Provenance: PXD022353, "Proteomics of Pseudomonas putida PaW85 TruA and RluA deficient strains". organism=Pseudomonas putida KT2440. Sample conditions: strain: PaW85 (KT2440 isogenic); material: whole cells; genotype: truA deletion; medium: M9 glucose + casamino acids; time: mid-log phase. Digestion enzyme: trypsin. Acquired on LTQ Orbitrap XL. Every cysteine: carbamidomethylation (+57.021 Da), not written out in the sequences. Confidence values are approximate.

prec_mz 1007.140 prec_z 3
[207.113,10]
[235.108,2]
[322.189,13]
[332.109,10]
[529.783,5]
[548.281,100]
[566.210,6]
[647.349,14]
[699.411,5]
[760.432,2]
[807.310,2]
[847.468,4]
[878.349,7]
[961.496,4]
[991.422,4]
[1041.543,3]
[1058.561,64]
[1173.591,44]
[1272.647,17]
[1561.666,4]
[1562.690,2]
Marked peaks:
- a(2), 207.113
- b(2), 235.108
- y(2), 322.189
- int. SED, 332.109
- y(9)^2, 529.783
- y(4), 548.281
- b(5), 566.210
- y(5), 647.349
- y(6), 760.432
- b(8), 807.310
- y(7), 847.468
- b(9), 878.349
- y(8), 961.496
- b(10), 991.422
- y(9)-NH3, 1041.543
- y(9), 1058.561
- y(10), 1173.591
- y(11), 1272.647
- b(16), 1561.666
Peptide matches:
* SFSEDPGSALNGGDLNWVDPNSLVPEFR (0.99)
Modified residues: none
Chemical formula: C133H195N35O46
Calculated mass: 3018.3995 Da
Bond coverage: 15 of 27
Precursor neutral mass: 3018.398 Da
Order taken from the database: S1-F2, S3-D5, P6-S8, N11-N16, P25-E26, F27-R28